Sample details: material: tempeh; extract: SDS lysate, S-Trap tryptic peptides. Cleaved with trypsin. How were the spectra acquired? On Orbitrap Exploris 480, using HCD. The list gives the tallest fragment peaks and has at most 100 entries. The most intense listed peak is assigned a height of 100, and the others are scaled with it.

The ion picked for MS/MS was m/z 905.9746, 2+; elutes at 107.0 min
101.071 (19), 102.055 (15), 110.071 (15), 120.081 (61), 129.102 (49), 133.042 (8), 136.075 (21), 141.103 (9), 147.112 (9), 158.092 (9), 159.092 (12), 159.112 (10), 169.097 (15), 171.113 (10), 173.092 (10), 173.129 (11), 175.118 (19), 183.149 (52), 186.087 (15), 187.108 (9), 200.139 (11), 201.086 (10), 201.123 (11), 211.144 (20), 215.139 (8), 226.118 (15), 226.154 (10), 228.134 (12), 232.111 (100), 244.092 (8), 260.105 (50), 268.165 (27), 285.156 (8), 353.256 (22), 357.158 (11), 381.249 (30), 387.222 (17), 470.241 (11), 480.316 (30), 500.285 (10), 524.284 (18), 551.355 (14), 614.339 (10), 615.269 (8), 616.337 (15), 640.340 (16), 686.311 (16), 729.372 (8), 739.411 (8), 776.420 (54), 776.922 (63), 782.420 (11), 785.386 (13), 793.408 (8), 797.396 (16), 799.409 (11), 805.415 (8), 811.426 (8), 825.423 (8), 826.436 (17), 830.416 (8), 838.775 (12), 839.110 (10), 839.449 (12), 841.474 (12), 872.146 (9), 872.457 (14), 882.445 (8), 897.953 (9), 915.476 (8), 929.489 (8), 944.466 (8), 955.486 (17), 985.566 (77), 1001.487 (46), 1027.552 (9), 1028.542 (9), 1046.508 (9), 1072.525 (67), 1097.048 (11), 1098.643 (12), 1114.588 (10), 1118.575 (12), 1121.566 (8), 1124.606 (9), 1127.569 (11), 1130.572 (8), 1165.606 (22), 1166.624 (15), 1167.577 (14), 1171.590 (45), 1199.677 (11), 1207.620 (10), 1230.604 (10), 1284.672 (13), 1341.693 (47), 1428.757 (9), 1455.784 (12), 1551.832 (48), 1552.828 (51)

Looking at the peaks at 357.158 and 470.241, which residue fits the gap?
gap=113.083; residue=leucine or isoleucine (L/I); residue mass=113.084

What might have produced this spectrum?
1. C(+57.02)VPIGLVAGFC(+57.02)IHPTGL 0.99

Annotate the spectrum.
110.071: immonium H
120.081: immonium F
133.042: a1
171.113: y2-H2O
228.134: int(VAG)
232.111: a2
260.105: b2
268.165: int(PIG)
357.158: b3
381.249: int(PIGL)
387.222: y4
470.241: b4
480.316: int(PIGLV)
524.284: y5
551.355: int(PIGLVA)
640.340: b6
739.411: b7
776.420: y15(2+)
776.922: y15(2+) M+1
797.396: y7
944.466: y8
1001.487: y9
1072.525: y10
1171.590: y11
1284.672: y12
1341.693: y13
1551.832: y15
1552.828: y15 M+1